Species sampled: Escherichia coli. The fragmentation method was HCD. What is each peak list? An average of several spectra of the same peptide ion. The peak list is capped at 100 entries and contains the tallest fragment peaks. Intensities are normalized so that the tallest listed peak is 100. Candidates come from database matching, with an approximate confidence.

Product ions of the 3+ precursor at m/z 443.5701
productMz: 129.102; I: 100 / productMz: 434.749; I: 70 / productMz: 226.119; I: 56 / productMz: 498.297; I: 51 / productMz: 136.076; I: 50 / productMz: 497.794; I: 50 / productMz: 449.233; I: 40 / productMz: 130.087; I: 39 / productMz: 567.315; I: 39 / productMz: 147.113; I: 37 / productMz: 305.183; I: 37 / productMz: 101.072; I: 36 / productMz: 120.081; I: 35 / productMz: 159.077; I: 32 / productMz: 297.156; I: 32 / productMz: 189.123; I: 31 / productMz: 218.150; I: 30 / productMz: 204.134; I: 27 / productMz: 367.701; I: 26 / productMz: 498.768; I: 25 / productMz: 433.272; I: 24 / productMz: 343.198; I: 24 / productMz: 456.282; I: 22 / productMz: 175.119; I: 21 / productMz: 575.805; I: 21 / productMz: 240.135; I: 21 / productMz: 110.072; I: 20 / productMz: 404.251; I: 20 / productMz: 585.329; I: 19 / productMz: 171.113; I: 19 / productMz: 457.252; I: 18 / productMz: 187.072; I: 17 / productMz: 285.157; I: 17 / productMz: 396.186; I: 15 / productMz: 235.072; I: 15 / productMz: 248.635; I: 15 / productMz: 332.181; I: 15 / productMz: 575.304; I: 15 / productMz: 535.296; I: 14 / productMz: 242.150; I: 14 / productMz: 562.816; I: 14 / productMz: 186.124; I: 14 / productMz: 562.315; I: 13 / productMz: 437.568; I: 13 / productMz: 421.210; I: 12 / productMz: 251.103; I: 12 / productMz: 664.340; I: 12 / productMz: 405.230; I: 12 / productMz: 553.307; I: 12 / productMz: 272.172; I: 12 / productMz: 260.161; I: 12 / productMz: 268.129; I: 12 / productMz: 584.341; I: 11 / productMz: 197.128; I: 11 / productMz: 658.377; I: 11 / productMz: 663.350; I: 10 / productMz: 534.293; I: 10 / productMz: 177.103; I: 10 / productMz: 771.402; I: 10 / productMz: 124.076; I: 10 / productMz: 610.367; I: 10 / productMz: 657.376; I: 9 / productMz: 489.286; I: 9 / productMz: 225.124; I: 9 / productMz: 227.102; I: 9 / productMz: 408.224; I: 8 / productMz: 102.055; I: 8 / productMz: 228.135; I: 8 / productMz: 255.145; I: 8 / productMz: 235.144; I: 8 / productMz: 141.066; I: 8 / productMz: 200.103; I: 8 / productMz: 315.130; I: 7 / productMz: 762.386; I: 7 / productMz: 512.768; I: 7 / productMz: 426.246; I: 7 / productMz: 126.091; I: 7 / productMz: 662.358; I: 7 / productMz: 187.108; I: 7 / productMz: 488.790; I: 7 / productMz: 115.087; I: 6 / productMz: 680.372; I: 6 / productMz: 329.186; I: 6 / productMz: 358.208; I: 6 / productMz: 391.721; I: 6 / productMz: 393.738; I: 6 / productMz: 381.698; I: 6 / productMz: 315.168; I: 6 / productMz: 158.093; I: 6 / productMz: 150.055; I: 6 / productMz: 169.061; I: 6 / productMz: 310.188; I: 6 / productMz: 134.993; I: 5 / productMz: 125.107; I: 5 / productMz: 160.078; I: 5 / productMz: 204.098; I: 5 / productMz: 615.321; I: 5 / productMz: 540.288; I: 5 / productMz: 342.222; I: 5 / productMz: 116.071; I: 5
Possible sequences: {"DRGKTGFYVTGK": "confident, 99%"}
Molecular formula: C59H93N17O18
Calculated monoisotopic mass: 1327.6884 Da
Bond coverage: 9 of 11
Fragment assignments: 120.081 immonium F; 129.102 y1-H2O; 130.087 y1-NH3; 136.076 immonium Y; 147.113 y1; 186.124 y2-H2O; 187.108 y2-NH3; 204.134 y2; 305.183 y3; 342.222 int RGK; 381.698 b7++; 404.251 y4; 405.230 y11+++; 421.210 int YVTG; 437.568 precursor-H2O+++; 457.252 b4; 512.768 b9++; 540.288 b5-H2O; 567.315 y5; 615.321 b6; 762.386 b7; 771.402 y7